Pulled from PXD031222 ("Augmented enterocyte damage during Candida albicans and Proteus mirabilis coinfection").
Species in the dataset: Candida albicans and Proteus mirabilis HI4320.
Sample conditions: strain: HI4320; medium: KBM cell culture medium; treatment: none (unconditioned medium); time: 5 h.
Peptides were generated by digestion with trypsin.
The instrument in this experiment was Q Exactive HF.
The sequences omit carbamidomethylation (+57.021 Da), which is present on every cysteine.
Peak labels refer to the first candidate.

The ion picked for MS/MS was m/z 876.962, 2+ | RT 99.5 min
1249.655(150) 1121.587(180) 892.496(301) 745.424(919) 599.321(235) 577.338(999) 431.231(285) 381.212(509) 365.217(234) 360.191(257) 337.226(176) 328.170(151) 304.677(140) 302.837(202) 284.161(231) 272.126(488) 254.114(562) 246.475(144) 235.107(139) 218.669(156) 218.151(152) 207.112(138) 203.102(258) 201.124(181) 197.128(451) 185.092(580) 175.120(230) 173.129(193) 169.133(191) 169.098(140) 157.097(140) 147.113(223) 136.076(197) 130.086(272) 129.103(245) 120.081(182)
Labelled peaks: 577.34: y5, 745.42: y7, 185.09: b2-H2O, 381.21: y3, 272.13: b3-H2O, 197.13: PV internal, 892.50: y8, 431.23: APVY internal, 130.09: y1-NH3, 203.10: b2, 360.19: PVY internal, 129.10: y1-H2O, 599.32: PAPVYA internal, 365.22: PAPV internal, 147.11: y1, 136.08: imm Y, 169.13: PV-CO internal, 120.08: imm F, 201.12: y2-NH3, 1121.59: y11, 218.15: y2, 1249.66: y13, 169.10: PA internal, 235.11: YA internal, 207.11: YA-CO internal
Hits:
1. TTSLTGAGATFPAPVYAK [0.99]
Modified residues: none; Elemental formula: C80H125N19O25; Share of listed intensity explained: 77%; Protein: Phosphate-binding protein PstS (pstS, B4EZJ5); Residues: 26-43; Protein's organism: Proteus mirabilis; Specificity: one end was not made by the enzyme